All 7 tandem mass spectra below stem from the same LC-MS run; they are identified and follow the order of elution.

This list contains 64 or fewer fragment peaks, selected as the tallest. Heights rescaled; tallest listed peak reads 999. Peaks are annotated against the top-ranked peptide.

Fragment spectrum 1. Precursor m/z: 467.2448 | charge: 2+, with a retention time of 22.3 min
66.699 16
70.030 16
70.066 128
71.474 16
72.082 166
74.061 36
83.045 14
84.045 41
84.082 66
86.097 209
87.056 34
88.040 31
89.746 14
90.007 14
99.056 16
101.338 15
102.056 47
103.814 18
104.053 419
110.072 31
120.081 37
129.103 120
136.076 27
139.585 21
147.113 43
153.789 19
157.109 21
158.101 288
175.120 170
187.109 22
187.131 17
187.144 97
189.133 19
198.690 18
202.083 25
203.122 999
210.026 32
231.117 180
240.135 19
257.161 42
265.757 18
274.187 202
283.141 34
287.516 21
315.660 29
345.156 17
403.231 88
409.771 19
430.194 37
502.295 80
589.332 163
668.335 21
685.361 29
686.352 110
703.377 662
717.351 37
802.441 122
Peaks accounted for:
- 72.082: imm V
- 84.045: imm E-H2O
- 87.056: imm N
- 102.056: imm E
- 104.053: imm M
- 157.109: y(1)-H2O
- 175.120: y(1)
- 187.109: int SV
- 202.083: int NS
- 203.122: a(2)
- 231.117: b(2)
- 257.161: y(2)-NH3
- 274.187: y(2)
- 345.156: b(3)
- 403.231: y(3)
- 430.194: int NSVE
- 502.295: y(4)
- 589.332: y(5)
- 685.361: y(6)-H2O
- 686.352: y(6)-NH3
- 703.377: y(6)
- 802.441: y(7)
Putative IDs:
1. MVNSVEVR (very high)
Calculated monoisotopic mass: 932.4750 Da
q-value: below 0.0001
Taxon: Gibberella zeae

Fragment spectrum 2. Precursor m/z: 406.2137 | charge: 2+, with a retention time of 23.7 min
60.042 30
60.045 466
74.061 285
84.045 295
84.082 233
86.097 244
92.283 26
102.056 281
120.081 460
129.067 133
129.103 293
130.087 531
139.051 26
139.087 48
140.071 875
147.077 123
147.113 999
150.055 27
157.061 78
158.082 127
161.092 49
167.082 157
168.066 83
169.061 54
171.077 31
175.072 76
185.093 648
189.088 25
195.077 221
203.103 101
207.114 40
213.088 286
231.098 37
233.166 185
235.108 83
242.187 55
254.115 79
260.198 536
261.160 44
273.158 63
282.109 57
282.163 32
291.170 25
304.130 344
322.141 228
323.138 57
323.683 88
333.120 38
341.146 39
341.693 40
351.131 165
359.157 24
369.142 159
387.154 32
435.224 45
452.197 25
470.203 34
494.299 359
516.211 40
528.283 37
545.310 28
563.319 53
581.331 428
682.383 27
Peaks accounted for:
- 60.045: imm S
- 74.061: imm T
- 84.045: imm E-H2O
- 84.082: imm K-NH3
- 86.097: imm L/I
- 102.056: a(1)
- 120.081: imm F
- 129.103: y(1)-H2O
- 130.087: y(1)-NH3
- 147.077: int SS-CO
- 147.113: y(1)
- 157.061: int SS-H2O
- 161.092: int TS-CO
- 171.077: int TS-H2O
- 175.072: int SS
- 189.088: int TS
- 203.103: a(2)
- 207.114: int SF-CO
- 213.088: b(2)-H2O
- 231.098: b(2)
- 233.166: int FI-CO
- 235.108: int SF
- 242.187: y(2)-H2O
- 260.198: y(2)
- 261.160: int FI
- 282.163: y(5)-H2O++
- 291.170: y(5)++
- 304.130: int SSF-H2O
- 322.141: int SSF
- 341.693: y(6)++
- 387.154: b(4)-H2O
- 435.224: int SSFI
- 494.299: y(4)
- 563.319: y(5)-H2O
- 581.331: y(5)
- 682.383: y(6)
Putative IDs:
1. ETSSFIK (very high)
Calculated monoisotopic mass: 810.4123 Da
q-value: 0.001

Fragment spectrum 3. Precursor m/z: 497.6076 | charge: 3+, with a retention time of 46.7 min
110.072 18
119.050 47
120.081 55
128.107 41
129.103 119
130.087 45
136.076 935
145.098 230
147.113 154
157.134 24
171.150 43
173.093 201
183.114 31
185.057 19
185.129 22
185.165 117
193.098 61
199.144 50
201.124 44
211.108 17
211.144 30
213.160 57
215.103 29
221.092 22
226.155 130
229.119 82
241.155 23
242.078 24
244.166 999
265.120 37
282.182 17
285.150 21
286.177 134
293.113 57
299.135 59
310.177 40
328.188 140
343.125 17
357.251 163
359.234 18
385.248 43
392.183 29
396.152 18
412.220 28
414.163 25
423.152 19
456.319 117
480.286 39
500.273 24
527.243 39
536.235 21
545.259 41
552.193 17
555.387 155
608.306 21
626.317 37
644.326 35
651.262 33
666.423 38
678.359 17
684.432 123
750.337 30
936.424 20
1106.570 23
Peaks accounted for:
- 129.103: y(1)-H2O
- 130.087: y(1)-NH3
- 136.076: imm Y
- 145.098: a(2)
- 147.113: y(1)
- 157.134: int AL-CO
- 171.150: int VV-CO
- 173.093: b(2)
- 185.129: int AL
- 185.165: int LV-CO
- 193.098: int GY-CO
- 199.144: int VV
- 201.124: int EV-CO
- 211.108: int EV-H2O
- 211.144: int IP
- 213.160: int LV
- 215.103: int VD
- 221.092: int GY
- 226.155: y(2)-H2O
- 229.119: int EV
- 244.166: y(2)
- 265.120: int YE-CO
- 286.177: b(3)
- 293.113: int YE
- 328.188: int LVD
- 357.251: y(3)
- 385.248: b(4)
- 392.183: int YEV
- 423.152: int DSGY
- 456.319: y(4)
- 500.273: b(5)
- 555.387: y(5)
- 626.317: b(7)-H2O
- 644.326: b(7)
- 666.423: y(6)-H2O
- 684.432: y(6)
- 1106.570: y(10)
Putative IDs:
1. TALVDSGYEVVIPK (very high)
Calculated monoisotopic mass: 1489.8028 Da
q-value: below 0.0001

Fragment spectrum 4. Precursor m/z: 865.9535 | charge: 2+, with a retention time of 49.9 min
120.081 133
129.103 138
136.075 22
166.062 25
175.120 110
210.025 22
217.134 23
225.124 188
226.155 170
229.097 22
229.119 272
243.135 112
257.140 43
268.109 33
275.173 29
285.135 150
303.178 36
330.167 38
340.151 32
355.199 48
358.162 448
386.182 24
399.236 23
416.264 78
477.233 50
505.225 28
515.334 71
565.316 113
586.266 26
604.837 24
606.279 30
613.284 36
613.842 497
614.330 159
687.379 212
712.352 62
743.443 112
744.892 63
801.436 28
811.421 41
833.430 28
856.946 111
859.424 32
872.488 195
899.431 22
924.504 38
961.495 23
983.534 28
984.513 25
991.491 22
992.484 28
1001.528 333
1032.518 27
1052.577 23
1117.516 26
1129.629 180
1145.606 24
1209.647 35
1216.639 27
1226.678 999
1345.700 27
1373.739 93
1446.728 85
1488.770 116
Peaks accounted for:
- 120.081: imm F
- 175.120: y(1)
- 225.124: b(2)-H2O
- 226.155: int PK
- 229.119: int ID
- 243.135: b(2)
- 303.178: y(2)
- 330.167: a(3)
- 340.151: b(3)-H2O
- 355.199: int PKE
- 358.162: b(3)
- 399.236: y(3)-NH3
- 416.264: y(3)
- 477.233: a(4)
- 505.225: b(4)
- 515.334: y(4)
- 565.316: y(9)++
- 604.837: y(10)-H2O++
- 613.284: int PKEEE
- 613.842: y(10)++
- 687.379: y(11)++
- 712.352: int PKEEEV
- 743.443: y(6)
- 744.892: y(12)++
- 801.436: y(13)++
- 856.946: prec-H2O++
- 859.424: b(7)
- 872.488: y(7)
- 984.513: y(8)-NH3
- 1001.528: y(8)
- 1117.516: b(9)
- 1129.629: y(9)
- 1209.647: y(10)-NH3
- 1226.678: y(10)
- 1373.739: y(11)
- 1488.770: y(12)
Putative IDs:
1. (ac)-SIDFPKEEEVVLQR (very high)
Calculated monoisotopic mass: 1729.8887 Da
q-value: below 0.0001
Taxon: Gibberella zeae

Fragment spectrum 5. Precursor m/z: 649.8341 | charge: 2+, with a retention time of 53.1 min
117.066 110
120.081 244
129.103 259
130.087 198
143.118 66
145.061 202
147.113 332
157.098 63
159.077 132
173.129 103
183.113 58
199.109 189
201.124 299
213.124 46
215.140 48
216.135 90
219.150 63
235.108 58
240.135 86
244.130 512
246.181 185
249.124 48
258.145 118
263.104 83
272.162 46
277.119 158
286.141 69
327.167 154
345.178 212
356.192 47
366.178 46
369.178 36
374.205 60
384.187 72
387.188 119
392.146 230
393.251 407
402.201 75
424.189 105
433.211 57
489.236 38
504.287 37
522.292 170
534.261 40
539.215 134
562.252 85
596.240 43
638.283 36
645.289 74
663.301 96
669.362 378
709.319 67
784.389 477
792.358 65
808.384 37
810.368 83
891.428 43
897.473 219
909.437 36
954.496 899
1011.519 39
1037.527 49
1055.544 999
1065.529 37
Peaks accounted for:
- 117.066: a(2)
- 120.081: imm F
- 129.103: y(1)-H2O
- 130.087: y(1)-NH3
- 145.061: b(2)
- 147.113: y(1)
- 157.098: int GV
- 159.077: int TG
- 173.129: int VT-CO
- 183.113: int VT-H2O
- 201.124: int VT
- 216.135: a(3)
- 235.108: int DF-CO
- 240.135: int GVT-H2O
- 244.130: b(3)
- 246.181: y(2)
- 249.124: int FE-CO
- 258.145: int GVT
- 263.104: int DF
- 272.162: int TGL
- 277.119: int FE
- 286.141: int GLD
- 327.167: b(4)-H2O
- 345.178: b(4)
- 374.205: a(5)
- 384.187: b(5)-H2O
- 387.188: int TGLD
- 392.146: int DFE
- 393.251: y(3)
- 402.201: b(5)
- 424.189: int FEF
- 433.211: int GLDF
- 504.287: y(4)-H2O
- 522.292: y(4)
- 539.215: int DFEF
- 669.362: y(5)
- 784.389: y(6)
- 897.473: y(7)
- 954.496: y(8)
- 1037.527: y(9)-H2O
- 1055.544: y(9)
Putative IDs:
1. SGVTGLDFEFVK (very high)
Calculated monoisotopic mass: 1297.6554 Da
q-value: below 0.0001
Taxon: Gibberella zeae

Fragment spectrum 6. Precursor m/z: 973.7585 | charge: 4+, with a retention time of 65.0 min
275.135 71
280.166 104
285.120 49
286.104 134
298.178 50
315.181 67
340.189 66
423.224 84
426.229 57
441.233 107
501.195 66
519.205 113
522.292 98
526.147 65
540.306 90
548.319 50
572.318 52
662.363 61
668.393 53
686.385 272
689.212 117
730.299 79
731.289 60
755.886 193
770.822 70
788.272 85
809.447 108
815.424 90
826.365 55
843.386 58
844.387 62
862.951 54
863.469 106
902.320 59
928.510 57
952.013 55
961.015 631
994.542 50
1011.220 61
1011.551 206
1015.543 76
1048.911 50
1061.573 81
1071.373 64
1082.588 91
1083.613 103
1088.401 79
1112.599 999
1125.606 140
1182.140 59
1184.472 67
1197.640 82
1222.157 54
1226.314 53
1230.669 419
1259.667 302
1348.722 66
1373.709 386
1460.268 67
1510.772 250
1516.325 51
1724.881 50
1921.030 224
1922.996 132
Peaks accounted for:
- 280.166: int TVP-H2O
- 286.104: b(3)-H2O
- 298.178: int TVP
- 315.181: int WK
- 340.189: int PIE
- 441.233: int PIET
- 501.195: b(5)-H2O
- 519.205: b(5)
- 540.306: int PIETV
- 548.319: int PVTIH
- 662.363: int PVTIHN
- 686.385: y(6)
- 730.299: b(7)-H2O
- 731.289: b(7)-NH3
- 755.886: y(13)++
- 815.424: y(7)
- 843.386: b(8)-H2O
- 844.387: b(8)-H2O isotope
- 862.951: y(15)++
- 863.469: y(23)+++
- 928.510: y(8)
- 952.013: y(17)-H2O++
- 961.015: y(17)++
- 1011.220: y(27)+++
- 1011.551: y(27)+++ isotope
- 1015.543: y(9)
- 1048.911: y(28)+++
- 1082.588: y(29)+++
- 1112.599: y(10)
- 1125.606: y(20)++
- 1182.140: y(21)++
- 1222.157: y(22)-NH3++
- 1230.669: y(22)++
- 1259.667: y(11)
- 1373.709: y(12)
- 1510.772: y(13)
- 1516.325: y(27)++
- 1724.881: y(15)
- 1921.030: y(17)
Putative IDs:
1. DTSNTQTILGSWKPIETVPVTIHNFPSLEPTALER (very high)
Calculated monoisotopic mass: 3891.0054 Da
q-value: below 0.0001
Taxon: Gibberella zeae

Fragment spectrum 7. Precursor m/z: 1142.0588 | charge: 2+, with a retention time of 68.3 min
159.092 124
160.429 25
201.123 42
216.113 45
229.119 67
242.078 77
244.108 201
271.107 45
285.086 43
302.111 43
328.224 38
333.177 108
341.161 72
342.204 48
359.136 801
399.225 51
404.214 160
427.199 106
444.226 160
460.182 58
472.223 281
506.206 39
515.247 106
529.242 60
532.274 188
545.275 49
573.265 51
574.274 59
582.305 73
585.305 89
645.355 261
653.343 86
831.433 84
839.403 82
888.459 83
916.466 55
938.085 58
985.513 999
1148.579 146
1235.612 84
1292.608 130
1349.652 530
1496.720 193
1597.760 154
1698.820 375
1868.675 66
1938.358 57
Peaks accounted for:
- 159.092: imm W
- 201.123: int DL-CO
- 216.113: a(2)
- 229.119: int DL
- 244.108: b(2)
- 328.224: int LIT
- 333.177: y(3)
- 341.161: int PGW
- 342.204: int DLI
- 359.136: b(3)
- 404.214: y(4)
- 444.226: a(4)
- 472.223: b(4)
- 515.247: y(5)-NH3
- 532.274: y(5)
- 582.305: int PGWLQ
- 585.305: b(5)
- 645.355: y(6)
- 653.343: int PGWLQA
- 831.433: y(7)
- 888.459: y(8)
- 916.466: b(8)-H2O
- 985.513: y(9)
- 1148.579: y(10)
- 1235.612: y(11)
- 1349.652: y(13)
- 1496.720: y(14)
- 1597.760: y(15)
- 1698.820: y(16)
Putative IDs:
1. GWDLITTFGGSYPGWLQAGEK (very high)
Calculated monoisotopic mass: 2282.1008 Da
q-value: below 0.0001

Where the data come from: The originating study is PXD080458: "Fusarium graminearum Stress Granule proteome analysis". Derived from Fusarium graminearum. The digestion used trypsin. The instrument used was Q Exactive.